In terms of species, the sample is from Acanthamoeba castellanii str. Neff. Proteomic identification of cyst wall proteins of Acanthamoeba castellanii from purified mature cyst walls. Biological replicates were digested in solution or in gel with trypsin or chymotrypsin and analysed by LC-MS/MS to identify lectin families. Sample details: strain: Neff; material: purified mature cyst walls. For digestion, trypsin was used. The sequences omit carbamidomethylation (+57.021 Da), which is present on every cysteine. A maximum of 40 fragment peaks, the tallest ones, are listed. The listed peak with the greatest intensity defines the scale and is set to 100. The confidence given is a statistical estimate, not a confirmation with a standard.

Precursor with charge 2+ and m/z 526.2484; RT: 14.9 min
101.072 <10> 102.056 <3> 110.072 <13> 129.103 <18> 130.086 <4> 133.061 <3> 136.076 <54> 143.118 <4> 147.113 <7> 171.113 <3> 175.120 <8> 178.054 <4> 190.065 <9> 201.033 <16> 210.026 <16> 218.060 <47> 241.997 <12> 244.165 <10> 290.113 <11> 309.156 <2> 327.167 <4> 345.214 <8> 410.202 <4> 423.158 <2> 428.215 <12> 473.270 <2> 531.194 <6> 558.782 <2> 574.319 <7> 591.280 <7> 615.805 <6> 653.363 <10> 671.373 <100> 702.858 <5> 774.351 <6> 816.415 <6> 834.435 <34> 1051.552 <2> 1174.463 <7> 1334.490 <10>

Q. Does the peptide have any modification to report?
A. No, none.

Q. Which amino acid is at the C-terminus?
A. Residue: lysine (K).

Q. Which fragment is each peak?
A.
y1 +K 147.113
y2 +P 244.165
y3 +T 345.214
y4 +Q 473.270
y5 +T 574.319
y6 +P 671.373
y7 +Y 834.435
b2 +GC 218.060
y1-H2O 129.103
y1-NH3 130.086
y6-H2O 653.363
a2 190.065
PTQ-H2O internal 309.156
PTQ internal 327.167
PTQT internal 428.215
Q immonium 101.072
Y immonium 136.076

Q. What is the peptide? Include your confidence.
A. GCYPTQTPK
How sure: 99%
Close rivals: none

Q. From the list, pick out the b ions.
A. b2.

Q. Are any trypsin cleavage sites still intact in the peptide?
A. Count: 0.

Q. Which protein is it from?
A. IgA-specific serine endopeptidase (ACA1_188350, L8GSH0), residues 456 to 464.